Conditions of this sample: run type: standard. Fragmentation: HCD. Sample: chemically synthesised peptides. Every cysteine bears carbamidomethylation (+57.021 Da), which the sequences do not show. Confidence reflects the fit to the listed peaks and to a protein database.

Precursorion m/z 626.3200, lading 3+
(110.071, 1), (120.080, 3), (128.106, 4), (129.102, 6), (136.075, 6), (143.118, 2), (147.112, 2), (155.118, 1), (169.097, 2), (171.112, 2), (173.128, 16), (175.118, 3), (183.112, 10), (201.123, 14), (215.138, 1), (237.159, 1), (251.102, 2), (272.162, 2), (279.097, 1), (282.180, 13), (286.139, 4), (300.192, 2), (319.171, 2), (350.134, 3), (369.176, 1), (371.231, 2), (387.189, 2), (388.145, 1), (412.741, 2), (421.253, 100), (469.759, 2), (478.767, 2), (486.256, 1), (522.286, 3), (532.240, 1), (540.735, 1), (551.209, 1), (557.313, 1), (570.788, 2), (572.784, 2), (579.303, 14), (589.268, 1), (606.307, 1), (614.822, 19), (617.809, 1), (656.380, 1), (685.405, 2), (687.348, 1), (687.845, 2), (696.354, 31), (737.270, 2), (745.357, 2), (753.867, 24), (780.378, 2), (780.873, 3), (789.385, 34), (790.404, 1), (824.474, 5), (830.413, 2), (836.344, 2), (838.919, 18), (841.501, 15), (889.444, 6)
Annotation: 421.253 = y8++ | 789.385 = y15++ | 696.354 = y13++ | 753.867 = y14++ | 614.822 = y12++ | 838.919 = y16++ | 173.128 = a2 | 841.501 = y8 | 579.303 = y11++ | 201.123 = b2 | 282.180 = b3-H2O | 183.112 = b2-H2O | 889.444 = y17++ | 136.075 = immonium Y | 824.474 = y8-NH3 | 286.139 = internal-VAD | 522.286 = y10++ | 350.134 = internal-ADY | 175.118 = y1 | 780.873 = y15-NH3++ | 171.112 = internal-VA | 412.741 = y8-NH3++ | 251.102 = internal-DY-CO | 830.413 = y16-NH3++ | 570.788 = y11-NH3++ | 478.767 = y9++ | 143.118 = internal-VA-CO | 272.162 = internal-TVA | 745.357 = y14-NH3++ | 687.845 = y13-NH3++ | 387.189 = internal-TVAD | 469.759 = y9-H2O++ | 319.171 = y3 | 780.378 = y15-H2O++ | 300.192 = b3 | 371.231 = b4 | 169.097 = internal-PA | 606.307 = y12-NH3++ | 557.313 = y5-NH3 | 656.380 = y6-NH3 | 279.097 = internal-DY | 486.256 = b5 | 388.145 = internal-ANSD | 687.348 = y13-H2O++
First choice: VTVADYANSDPAVVRSGR
How sure: very high
Modified residues: none
Calculated monoisotopic mass: 1875.9439 Da
Explained intensity: 91%
Measured neutral mass: 1875.938 Da